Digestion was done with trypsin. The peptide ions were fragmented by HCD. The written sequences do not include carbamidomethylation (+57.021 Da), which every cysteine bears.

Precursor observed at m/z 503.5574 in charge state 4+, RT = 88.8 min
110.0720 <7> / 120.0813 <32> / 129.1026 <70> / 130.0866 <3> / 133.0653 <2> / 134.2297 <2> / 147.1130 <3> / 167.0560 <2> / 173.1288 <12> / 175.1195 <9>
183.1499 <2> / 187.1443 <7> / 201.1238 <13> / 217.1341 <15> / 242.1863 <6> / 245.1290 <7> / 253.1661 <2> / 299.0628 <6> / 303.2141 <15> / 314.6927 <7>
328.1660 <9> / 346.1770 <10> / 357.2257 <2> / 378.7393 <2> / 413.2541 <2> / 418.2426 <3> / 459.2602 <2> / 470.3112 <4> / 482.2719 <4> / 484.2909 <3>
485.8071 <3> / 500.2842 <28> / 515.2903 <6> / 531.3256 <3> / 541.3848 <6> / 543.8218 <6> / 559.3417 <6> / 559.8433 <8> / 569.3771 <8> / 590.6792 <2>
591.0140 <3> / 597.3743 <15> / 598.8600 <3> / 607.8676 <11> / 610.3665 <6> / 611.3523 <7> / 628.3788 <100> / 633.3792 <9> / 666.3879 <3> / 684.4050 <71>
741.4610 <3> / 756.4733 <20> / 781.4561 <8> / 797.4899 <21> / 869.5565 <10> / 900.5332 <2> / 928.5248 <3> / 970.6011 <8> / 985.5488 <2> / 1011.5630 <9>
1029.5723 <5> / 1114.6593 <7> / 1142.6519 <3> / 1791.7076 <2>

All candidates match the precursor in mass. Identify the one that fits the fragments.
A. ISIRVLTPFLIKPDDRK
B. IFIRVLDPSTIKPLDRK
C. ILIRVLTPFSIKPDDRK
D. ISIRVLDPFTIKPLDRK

Option D. Series b and y, matched ions: 8 for A, 14 for B, 5 for C and 19 for D.

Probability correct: 95%
Peaks accounted for: y1+ at 147.11; y2+ at 303.21; y3+ at 418.24; y4+ at 531.33; y5+ at 628.38; y5++ at 314.69; y6+ at 756.47; y6++ at 378.74; y7+ at 869.56; y8+ at 970.60; y8++ at 485.81; y9++ at 559.34; y10++ at 607.87; y16+++ at 633.38; b2+ at 201.12; b4+ at 470.31; b5+ at 569.38; b7+ at 797.49; b10+ at 1142.65; y1-H2O+ at 129.10; y1-NH3+ at 130.09; y5-H2O+ at 610.37; y5-NH3+ at 611.35; y10-H2O++ at 598.86; a2+ at 173.13; a5+ at 541.38; a10+ at 1114.66; int PF-CO at 217.13; int IK at 242.19; int PF at 245.13; int PFT-H2O at 328.17; int PFT at 346.18; int SIR at 357.23; int PFTI at 459.26; int PLDR at 482.27; int RVLD at 484.29; int PFTIKP at 684.41; immonium F at 120.08; y9++ M+1 at 559.84